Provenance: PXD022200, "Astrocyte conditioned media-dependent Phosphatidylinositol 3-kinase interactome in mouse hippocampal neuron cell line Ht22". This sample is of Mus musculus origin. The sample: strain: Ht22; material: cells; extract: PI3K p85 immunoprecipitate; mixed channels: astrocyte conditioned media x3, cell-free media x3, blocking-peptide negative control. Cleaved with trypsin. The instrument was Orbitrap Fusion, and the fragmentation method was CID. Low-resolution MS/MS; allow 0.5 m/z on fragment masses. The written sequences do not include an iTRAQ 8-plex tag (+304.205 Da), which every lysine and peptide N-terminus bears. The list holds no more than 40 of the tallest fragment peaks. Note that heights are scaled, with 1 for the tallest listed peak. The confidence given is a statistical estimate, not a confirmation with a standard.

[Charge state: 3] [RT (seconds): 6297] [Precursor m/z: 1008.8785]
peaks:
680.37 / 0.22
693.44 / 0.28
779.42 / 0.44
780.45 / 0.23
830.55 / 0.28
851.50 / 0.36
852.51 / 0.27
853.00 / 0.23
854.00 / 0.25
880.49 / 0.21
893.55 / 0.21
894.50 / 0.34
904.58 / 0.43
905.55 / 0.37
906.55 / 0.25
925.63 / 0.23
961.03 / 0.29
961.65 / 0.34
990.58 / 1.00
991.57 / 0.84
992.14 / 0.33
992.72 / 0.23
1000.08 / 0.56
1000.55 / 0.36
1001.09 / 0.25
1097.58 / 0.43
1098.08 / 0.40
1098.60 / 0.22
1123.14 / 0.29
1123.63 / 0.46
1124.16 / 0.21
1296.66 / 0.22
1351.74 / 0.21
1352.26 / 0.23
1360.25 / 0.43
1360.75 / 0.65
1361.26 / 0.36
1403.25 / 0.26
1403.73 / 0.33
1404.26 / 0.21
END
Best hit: QLFHPEQLITGKEDAANNYAR at M+1
Probability: 75%
Precursor neutral mass: 3023.614 Da (M+1 peak)
Assignments: 693.44 b3, 779.42 y7, 780.45 y7 isotope, 830.55 b4, 894.50 y8, 1097.58 y17++, 1123.14 b14++, 1296.66 y20++